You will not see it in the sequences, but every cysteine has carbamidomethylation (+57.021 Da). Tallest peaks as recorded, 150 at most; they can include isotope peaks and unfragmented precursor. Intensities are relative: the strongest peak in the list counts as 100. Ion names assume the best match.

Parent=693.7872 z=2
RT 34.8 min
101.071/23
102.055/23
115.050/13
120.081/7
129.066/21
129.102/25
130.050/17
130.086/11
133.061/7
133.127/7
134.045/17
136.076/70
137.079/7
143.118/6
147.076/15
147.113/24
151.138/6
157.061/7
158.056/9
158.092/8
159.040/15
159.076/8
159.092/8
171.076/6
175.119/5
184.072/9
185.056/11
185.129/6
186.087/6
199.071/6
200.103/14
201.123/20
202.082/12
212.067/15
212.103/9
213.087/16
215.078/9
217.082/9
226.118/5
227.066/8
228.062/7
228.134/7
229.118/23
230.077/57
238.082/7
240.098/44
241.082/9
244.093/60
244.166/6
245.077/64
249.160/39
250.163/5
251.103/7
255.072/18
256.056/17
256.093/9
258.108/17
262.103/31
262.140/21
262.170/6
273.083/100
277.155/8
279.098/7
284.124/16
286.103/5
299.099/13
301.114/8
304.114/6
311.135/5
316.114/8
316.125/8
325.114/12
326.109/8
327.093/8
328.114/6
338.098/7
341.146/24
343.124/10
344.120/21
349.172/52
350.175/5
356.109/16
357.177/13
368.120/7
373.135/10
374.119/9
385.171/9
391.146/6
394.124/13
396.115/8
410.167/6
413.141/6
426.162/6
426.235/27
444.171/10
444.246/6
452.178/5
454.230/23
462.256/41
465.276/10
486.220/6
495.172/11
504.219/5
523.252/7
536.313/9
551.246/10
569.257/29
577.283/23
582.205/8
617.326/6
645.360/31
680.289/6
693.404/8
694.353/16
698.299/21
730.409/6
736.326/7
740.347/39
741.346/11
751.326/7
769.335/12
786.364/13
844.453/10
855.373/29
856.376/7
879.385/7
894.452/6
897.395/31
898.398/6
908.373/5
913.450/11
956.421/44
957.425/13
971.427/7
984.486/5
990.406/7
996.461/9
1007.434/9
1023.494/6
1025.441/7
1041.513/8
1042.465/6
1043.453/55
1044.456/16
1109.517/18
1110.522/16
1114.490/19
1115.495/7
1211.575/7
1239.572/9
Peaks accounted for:
273.083 → b2
136.076 → Imm-Y
1043.453 → y9
349.172 → y3
956.421 → y8
462.256 → y4
740.347 → y6
855.373 → y7
129.102 → y1-H2O
147.113 → y1
577.283 → y5
262.140 → y2
344.120 → b3
1114.490 → y10
255.072 → b2-H2O
256.056 → b2-NH3
1044.456 → y9+i
159.040 → b1
394.124 → int(DYD)
957.425 → y8+i
495.172 → int(TDYD)
130.086 → y1-NH3
741.346 → y6+i
327.093 → b3-NH3
316.125 → a3
326.109 → b3-H2O
137.079 → Imm-Y+i
1025.441 → y9-H2O
1115.495 → y10+i
856.376 → y7+i
444.246 → y4-H2O
413.141 → b4-H2O
304.114 → int(STD)
350.175 → y3+i
286.103 → int(STD-H2O)
Leading candidate: [+43.0058]-N[+0.9840]NASTDYDLSDK
Conf.: low
Other candidates: [+43.0058]-NN[+0.9840]ASTDYDLSDK (low)
Same sequence; the site is what is uncertain.

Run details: The sample analysed here came from Homo sapiens. Recorded for this sample: material: T lymphocyte nuclei; silac mix: resting vs IL-2 stimulated 5 min. The peptides come from proteins digested with trypsin. The data were collected using HCD fragmentation.